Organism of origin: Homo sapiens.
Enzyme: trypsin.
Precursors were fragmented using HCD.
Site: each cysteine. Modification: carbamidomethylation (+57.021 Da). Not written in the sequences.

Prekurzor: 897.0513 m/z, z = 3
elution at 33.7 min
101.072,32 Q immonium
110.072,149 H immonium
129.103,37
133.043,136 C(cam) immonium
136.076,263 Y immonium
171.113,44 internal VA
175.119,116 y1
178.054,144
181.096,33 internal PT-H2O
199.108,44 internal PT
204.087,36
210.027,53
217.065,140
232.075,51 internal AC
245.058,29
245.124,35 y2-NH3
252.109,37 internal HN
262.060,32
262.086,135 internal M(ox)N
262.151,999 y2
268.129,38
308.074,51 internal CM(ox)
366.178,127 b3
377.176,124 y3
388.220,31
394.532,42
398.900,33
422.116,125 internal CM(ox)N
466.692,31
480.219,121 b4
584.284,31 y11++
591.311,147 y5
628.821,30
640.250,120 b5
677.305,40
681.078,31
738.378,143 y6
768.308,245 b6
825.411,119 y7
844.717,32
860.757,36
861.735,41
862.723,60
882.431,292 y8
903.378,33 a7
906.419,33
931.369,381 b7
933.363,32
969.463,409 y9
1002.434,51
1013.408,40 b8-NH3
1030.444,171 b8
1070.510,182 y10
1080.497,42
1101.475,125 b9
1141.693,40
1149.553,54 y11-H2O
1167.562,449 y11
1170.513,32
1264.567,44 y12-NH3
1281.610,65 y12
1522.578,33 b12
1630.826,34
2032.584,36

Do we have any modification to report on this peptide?
Yes. Present: oxidation on M11.

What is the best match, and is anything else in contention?
DIHNCQYVACM(ox)NPTSGSFTIDSR
Match probability: 99%
Alternatives: none

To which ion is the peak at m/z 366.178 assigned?
The signal at m/z 366.178 corresponds to b3, namely the first 3 residues (DIH), charge 1+.

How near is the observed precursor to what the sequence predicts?
Calculation gives m/z 897.0528, hence an error of -1.7 ppm.

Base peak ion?
The annotation at m/z 262.151 is y2, which stands for the last 2 residues (SR), charge 1+.

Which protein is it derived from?
Dynein axonemal heavy chain 17 (DNAH17, Q9UFH2), residues 2560 to 2582.